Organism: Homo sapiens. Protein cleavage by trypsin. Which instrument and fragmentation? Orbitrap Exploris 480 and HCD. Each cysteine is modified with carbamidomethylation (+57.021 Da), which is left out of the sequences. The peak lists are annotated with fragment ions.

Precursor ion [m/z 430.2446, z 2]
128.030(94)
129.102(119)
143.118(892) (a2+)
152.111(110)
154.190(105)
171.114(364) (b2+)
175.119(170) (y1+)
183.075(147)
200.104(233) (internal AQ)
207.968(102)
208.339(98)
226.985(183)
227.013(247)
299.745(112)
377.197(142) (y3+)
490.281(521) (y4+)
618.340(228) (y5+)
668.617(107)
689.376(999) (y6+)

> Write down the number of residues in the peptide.
Peptide length = 8 residues.

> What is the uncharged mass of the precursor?
The value is 858.475 Da, the product of (m/z − 1.00728) and 2.

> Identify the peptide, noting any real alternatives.
AVAQLMAR, probability 99%

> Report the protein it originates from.
3-oxoacyl-[acyl-carrier-protein] reductase (CBR4, Q8N4T8), residues 17 to 24.

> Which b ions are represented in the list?
b2.

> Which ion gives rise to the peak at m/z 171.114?
The peak at m/z 171.114 is assigned to b2+, which represents the first 2 residues (AV), charge 1+.

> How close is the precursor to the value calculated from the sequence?
Calculation gives m/z 430.2446, hence an error of +0.1 ppm.